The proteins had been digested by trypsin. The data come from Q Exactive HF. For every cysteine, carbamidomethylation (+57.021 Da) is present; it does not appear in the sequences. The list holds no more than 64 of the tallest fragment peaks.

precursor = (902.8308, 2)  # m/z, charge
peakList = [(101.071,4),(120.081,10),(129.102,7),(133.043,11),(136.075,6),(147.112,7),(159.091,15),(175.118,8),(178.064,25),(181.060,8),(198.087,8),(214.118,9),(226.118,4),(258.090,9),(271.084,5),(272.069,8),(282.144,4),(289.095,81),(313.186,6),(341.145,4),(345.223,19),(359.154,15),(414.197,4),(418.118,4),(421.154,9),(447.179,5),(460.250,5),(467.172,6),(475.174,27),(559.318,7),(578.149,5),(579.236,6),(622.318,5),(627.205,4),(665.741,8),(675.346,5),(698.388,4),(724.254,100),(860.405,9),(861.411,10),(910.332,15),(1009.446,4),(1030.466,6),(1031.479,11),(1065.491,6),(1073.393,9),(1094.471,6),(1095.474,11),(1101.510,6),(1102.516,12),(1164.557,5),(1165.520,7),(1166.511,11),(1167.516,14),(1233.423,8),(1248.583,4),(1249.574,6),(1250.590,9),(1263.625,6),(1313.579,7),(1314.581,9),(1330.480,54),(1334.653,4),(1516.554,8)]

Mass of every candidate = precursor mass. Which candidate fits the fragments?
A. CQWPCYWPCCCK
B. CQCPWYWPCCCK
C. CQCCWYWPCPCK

A, CQWPCYWPCCCK. Matched b and y ions per candidate: 12 for A, 8 for B and 3 for C.

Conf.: near certain
Ions assigned: 101.07 Imm-Q | 129.10 y1-H2O | 133.04 a1 | 136.08 Imm-Y | 147.11 y1 | 159.09 Imm-W | 258.09 int(PC) | 271.08 b2-H2O | 272.07 b2-NH3 | 289.10 b2 | 418.12 int(PCC) | 421.15 int(PCY) | 447.18 a3 | 467.17 y3 | 475.17 b3 | 578.15 int(PCCC) | 627.21 y4 | 665.74 y9++ | 724.25 y5 | 910.33 y6 | 1073.39 y7 | 1233.42 y8 | 1330.48 y9 | 1516.55 y10